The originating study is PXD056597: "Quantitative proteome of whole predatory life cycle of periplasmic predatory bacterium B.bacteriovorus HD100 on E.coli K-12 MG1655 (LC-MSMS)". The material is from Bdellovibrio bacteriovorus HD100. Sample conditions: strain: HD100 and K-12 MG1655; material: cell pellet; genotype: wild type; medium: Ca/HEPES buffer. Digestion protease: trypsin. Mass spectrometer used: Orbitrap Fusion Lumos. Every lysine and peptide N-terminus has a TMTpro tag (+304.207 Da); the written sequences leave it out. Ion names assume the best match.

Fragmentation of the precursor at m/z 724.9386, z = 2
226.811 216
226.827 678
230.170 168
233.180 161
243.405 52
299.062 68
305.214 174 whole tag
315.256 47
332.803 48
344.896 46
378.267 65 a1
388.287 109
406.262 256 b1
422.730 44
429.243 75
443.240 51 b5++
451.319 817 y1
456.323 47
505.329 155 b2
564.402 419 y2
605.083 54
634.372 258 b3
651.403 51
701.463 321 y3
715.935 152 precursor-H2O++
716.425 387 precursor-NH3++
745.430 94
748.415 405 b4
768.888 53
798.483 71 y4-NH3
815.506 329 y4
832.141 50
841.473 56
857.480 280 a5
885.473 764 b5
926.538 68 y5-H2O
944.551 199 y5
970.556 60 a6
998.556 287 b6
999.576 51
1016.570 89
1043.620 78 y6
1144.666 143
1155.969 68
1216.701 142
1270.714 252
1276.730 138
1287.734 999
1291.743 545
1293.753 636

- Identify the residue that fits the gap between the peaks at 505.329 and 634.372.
  The observed gap, 129.043, agrees with the residue mass of glutamate (E), 129.043.

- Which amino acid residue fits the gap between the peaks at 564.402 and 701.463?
  The observed gap, 137.061, agrees with the residue mass of histidine (H), 137.059.

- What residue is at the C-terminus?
  Residue: lysine (K).

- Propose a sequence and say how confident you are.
  TVENHIK [secure, 99%]

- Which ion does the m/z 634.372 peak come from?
  That's b3 at m/z 634.372, in other words the first 3 residues (TVE), charge 1+.

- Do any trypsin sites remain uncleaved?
  No missed cleavages.